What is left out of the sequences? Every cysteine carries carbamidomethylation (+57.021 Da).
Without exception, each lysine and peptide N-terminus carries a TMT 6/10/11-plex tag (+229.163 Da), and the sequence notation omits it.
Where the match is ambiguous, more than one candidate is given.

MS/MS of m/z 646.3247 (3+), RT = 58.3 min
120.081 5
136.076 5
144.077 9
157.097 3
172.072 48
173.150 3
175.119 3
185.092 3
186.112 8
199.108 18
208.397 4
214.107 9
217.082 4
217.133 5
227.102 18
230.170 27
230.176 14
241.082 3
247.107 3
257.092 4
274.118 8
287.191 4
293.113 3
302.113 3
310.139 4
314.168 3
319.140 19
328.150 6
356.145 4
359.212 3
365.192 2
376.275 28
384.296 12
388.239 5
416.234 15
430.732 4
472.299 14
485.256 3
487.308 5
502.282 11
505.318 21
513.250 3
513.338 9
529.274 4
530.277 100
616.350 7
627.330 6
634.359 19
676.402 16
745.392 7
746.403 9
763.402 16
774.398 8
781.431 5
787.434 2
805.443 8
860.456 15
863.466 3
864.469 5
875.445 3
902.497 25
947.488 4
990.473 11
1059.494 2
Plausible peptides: {"GENPFTDSPEEEK": "very high"}
Share of listed intensity explained: 58%
Cleavages seen: 12 of 12
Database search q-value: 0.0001
Species: Homo sapiens
Precursor neutral mass: 1935.952 Da
Peaks accounted for: 530.277: b3; 376.275: y1; 230.170: intact tag; 505.318: y2; 634.359: y3; 227.102: int PE; 199.108: int PE-CO; 763.402: y4; 860.456: y5; 416.234: b2; 502.282: a3; 990.473: b7; 746.403: a5; 774.398: b5; 616.350: y3-H2O; 745.392: y4-H2O; 627.330: b4; 487.308: y2-H2O; 120.081: immonium F; 388.239: a2; 430.732: y5²⁺; 287.191: b1; 356.145: int PEE; 947.488: y6; 217.082: int TD; 513.250: b3-NH3; 185.092: int SP; 157.097: int SP-CO; 875.445: b6; 1059.494: b8-H2O

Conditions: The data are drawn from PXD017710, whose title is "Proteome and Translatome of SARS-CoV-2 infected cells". Material from Homo sapiens was analysed. Protein digestion was performed with trypsin. Fragmentation: HCD; instrument: Q Exactive HF.